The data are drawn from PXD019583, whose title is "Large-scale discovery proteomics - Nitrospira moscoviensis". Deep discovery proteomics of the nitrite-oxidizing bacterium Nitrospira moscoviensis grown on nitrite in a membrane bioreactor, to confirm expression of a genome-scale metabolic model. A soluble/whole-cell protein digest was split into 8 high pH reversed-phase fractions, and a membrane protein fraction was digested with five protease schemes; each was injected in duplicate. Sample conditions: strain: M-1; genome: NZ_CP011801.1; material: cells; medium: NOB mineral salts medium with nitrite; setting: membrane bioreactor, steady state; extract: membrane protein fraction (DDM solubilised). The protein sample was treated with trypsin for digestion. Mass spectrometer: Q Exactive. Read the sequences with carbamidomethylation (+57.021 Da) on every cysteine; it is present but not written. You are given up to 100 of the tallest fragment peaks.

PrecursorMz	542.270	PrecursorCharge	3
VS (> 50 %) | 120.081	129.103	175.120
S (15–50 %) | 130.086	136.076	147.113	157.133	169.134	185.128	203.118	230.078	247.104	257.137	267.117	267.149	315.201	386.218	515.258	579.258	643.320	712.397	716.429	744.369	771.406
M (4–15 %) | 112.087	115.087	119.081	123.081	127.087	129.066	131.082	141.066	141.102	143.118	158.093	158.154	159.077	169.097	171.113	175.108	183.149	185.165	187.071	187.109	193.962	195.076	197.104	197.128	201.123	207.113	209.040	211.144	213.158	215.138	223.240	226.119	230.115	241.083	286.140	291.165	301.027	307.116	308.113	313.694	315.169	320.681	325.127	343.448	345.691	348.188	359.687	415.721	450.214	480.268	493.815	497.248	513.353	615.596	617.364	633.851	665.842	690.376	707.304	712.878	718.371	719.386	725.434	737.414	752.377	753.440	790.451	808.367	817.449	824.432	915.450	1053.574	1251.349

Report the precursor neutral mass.
1623.788 Da, which is the difference m/z − 1.00728 multiplied by 3.

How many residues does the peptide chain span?
Peptide length = 13 residues.

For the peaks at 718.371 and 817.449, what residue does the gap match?
Gap 99.078: valine (V), residue mass 99.068.

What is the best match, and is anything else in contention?
M[Oxidation]FGRPIVTQEQM[Oxidation]R, 99%

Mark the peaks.
112.087 imm. R-NH3; 120.081 imm. F; 158.093 y1-NH3; 175.120 y1; 267.117 a2; 359.687 b6^2; 386.218 y3-CH4SO; 450.214 y3; 515.258 b9-NH3^2; 579.258 y4; 633.851 y11-CH4SO^2; 643.320 b11-H2O^2; 665.842 y11^2; 690.376 a6; 707.304 y5; 718.371 b6; 744.369 y6-CH4SO; 753.440 b7-CH4SO; 808.367 y6; 817.449 b7; 1053.574 y9-CH4SO

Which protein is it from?
Hypoxanthine phosphoribosyltransferase (hpt, A0A0K2GBF0), residues 4 to 16.

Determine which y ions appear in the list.
y1, y3, y4, y5, y6 and y11.